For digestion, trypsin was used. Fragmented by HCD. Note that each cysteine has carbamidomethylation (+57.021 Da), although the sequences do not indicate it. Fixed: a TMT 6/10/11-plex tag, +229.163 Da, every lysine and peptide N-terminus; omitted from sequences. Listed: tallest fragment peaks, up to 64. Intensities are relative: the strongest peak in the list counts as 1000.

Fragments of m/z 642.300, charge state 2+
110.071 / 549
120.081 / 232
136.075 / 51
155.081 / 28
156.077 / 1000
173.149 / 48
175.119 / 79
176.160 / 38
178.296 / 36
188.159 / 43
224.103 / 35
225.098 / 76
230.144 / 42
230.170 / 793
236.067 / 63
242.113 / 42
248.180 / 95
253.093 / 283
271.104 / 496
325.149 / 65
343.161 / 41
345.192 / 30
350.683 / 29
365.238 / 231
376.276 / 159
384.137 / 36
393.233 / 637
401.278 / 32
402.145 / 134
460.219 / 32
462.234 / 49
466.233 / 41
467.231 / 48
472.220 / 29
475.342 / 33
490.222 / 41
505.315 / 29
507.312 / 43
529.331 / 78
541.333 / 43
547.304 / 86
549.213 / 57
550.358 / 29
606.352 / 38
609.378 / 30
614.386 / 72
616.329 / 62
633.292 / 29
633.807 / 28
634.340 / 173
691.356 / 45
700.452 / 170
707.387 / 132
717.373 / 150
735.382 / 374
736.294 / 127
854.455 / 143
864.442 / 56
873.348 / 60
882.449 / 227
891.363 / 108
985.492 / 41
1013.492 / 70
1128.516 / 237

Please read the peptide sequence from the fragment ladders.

The precursor sits at m/z 642.300 with charge 2+, so the neutral mass is 1282.585 Da.

y ladder from the C-terminus, baseline water + proton = 19.018:
y1 156.077: +137.059 = H
y2 271.104: +115.027 = D
y3 402.145: +131.041 = M
y4 549.213: +147.068 = F
y? 891.363: +342.150 = a gap, not read here
End of the y ladder to MH+: 392.23 = Y with the terminal +229.16

b ladder, starting at 1.007 for a proton, read from the N-terminus:
b1 393.233: +392.226 = Y with the terminal +229.16
b3 547.304: +154.071 = a gap that could be G + P
b4 634.340: +87.036 = S
b5 735.382: +101.042 = T
b6 882.449: +147.067 = F
b7 1013.492: +131.043 = M
b8 1128.516: +115.024 = D
Mass difference, last b ion to MH+ minus H2O: 137.07 = H

From these steps alone: Y[154.071 Da]STFMDH.

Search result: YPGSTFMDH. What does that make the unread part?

154.071: PG, 154.074 by calculation
The whole peptide comes to 1282.586 Da, against 1282.585 measured.

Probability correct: 0.99
Ions assigned: y1 (156.077); tag ion (230.170); b1 (393.233); H immonium (110.071); y2 (271.104); b5 (735.382); y2-H2O (253.093); b8 (1128.516); F immonium (120.081); a1 (365.238); b6 (882.449); b4 (634.340); b5-H2O (717.373); a6 (854.455); y3 (402.145); a5 (707.387); y8 (891.363); b3 (547.304); b7 (1013.492); b4-H2O (616.329); y8-H2O (873.348); y4 (549.213); b6-H2O (864.442); Y immonium (136.075); internal PGS (242.113); internal PGST (343.161); y3-H2O (384.137); internal PGS-H2O (224.103); precursor-H2O 2+ (633.292); internal PG (155.081)